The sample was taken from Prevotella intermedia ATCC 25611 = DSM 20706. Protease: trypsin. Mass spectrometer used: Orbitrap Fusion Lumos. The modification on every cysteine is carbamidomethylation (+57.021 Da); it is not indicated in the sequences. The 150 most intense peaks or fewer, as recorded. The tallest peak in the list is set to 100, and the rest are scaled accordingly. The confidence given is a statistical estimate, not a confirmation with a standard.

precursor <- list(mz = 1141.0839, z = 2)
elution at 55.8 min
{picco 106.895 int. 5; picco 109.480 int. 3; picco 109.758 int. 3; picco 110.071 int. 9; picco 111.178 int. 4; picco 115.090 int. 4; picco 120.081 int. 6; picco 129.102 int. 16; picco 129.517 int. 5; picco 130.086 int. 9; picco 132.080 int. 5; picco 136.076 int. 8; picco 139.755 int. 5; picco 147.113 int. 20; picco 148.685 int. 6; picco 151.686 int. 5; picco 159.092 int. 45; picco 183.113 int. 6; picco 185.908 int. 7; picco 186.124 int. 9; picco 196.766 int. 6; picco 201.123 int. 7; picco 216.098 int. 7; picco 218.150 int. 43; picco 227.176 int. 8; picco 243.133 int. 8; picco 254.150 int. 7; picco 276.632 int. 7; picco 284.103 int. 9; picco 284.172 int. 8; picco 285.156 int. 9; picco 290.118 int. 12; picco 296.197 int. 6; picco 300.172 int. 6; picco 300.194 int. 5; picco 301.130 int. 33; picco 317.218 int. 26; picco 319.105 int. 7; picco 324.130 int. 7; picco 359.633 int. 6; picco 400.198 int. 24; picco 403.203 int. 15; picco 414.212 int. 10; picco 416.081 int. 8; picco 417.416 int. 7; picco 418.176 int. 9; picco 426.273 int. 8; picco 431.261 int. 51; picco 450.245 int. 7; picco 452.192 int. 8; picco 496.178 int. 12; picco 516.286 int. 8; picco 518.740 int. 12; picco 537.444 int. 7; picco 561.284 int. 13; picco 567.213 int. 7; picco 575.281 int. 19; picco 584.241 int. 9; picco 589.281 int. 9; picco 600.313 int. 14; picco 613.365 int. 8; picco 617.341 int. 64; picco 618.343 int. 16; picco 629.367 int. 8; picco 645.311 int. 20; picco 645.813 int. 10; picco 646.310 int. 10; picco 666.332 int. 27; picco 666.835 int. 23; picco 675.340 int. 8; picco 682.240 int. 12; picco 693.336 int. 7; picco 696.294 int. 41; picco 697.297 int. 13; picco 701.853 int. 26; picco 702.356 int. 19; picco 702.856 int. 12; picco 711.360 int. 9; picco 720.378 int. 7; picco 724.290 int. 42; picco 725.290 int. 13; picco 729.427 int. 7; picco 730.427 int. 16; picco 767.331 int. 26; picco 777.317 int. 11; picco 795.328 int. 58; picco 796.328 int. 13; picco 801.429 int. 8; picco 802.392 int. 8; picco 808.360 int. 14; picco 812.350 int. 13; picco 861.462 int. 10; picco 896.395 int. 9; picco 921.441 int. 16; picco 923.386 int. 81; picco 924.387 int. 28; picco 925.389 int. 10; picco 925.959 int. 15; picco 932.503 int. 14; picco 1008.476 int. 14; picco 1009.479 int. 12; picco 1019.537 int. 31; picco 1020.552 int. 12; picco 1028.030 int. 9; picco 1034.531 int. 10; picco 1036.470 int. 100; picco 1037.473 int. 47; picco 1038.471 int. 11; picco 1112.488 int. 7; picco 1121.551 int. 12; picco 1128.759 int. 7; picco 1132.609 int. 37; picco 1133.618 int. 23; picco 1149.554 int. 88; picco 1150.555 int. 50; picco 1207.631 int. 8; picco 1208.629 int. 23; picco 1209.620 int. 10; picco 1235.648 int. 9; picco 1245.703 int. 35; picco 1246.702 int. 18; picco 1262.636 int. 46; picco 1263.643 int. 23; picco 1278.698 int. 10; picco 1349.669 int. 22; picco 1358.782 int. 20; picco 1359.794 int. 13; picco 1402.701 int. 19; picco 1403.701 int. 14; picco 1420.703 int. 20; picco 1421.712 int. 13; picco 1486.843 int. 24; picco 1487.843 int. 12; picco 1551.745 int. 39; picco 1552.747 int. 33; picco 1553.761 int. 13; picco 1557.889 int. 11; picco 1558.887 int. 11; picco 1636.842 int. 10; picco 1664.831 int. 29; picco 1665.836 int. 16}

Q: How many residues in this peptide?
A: It has 21 residues.

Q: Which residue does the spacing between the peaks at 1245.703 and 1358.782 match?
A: Taking the difference yields 113.079, in agreement with leucine or isoleucine (L/I), residue mass 113.084.

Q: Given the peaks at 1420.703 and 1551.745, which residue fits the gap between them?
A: Measured gap 131.042 versus residue mass 131.040: a match to methionine (M).

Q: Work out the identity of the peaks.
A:
110.071  imm. H
129.102  y1-H2O
130.086  y1-NH3
147.113  y1
159.092  imm. W
201.123  a2
218.150  y2
227.176  internal-LI
285.156  internal-NVA
290.118  internal-SAM
300.172  internal-IW
300.194  y3-NH3
301.130  internal-WN
317.218  y3
324.130  internal-DHA
400.198  internal-WNV
403.203  internal-ISAM
414.212  internal-IWN
426.273  internal-AQLI
431.261  y4
450.245  internal-HAQL
452.192  internal-DHAQ
518.740  b10^2
575.281  b11^2
600.313  y5-NH3
617.341  y5
618.343  y5 13C
666.332  b13-H2O^2
666.835  b13-H2O^2 13C
675.340  b13^2
696.294  a7
697.297  a7 13C
701.853  b14-H2O^2
702.356  b14-H2O^2 13C
702.856  b14-H2O^2 13C2
724.290  b7
725.290  b7 13C
730.427  y6
767.331  a8
777.317  b8-H2O
795.328  b8
796.328  b8 13C
861.462  y7
923.386  b9
924.387  b9 13C
925.389  b9 13C2
925.959  b17^2
932.503  y8
1008.476  a10
1009.479  a10 13C
1019.537  y9
1036.470  b10
1037.473  b10 13C
1038.471  b10 13C2
1121.551  a11
1132.609  y10
1133.618  y10 13C
1149.554  b11
1150.555  b11 13C
1245.703  y11
1246.702  y11 13C
1262.636  b12
1263.643  b12 13C
1349.669  b13
1358.782  y12
1359.794  y12 13C
1402.701  b14-H2O
1403.701  b14-H2O 13C
1420.703  b14
1421.712  b14 13C
1486.843  y13
1487.843  y13 13C
1551.745  b15
1552.747  b15 13C
1553.761  b15 13C2
1557.889  y14
1558.887  y14 13C
1636.842  a16
1664.831  b16
1665.836  b16 13C

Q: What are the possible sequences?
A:
- IDAGDDHAQLIISAMIWNVAK [0.99]

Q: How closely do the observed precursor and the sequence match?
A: We calculate m/z 1141.0859, so the error is -1.8 ppm.